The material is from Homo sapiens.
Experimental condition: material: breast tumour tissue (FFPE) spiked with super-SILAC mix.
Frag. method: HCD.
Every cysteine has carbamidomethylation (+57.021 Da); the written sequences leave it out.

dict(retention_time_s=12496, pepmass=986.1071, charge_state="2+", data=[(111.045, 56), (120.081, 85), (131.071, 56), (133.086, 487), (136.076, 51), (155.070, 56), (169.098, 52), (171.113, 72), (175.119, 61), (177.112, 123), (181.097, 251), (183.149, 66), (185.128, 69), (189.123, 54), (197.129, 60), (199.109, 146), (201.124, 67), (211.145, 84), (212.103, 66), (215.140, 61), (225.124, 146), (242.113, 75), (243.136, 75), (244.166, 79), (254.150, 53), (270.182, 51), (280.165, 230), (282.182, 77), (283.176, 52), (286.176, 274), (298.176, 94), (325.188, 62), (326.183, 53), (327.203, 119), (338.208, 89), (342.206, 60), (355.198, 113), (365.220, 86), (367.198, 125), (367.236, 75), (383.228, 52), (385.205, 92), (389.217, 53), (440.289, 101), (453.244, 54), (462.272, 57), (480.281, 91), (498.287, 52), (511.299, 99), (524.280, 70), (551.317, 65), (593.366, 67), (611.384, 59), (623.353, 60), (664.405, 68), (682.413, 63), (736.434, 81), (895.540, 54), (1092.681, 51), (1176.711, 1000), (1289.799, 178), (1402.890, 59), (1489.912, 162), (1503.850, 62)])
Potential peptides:
* ALPTVSLLPAITLGLPAPAR (99%)
Molecular formula: C92H159N23O24; Calculated mass: 1970.1928 Da; Mass error: +3.5 ppm; Protein match: Histone deacetylase 7 (HDAC7, Q8WUI4); Position in protein: 244-263; Species: Homo sapiens; Precursor neutral mass: 1970.200 Da
Assignments:
1176.711 → y12
286.176 → int AIT
280.165 → int PTV-H2O
1289.799 → y13
1489.912 → y15
511.299 → y5
298.176 → int PTV
365.220 → b4-H2O
282.182 → b3
185.128 → b2
664.405 → b7-H2O
551.317 → b6-H2O
682.413 → b7
175.119 → y1
1402.890 → y14
895.540 → y9
326.183 → y3-NH3
383.228 → b4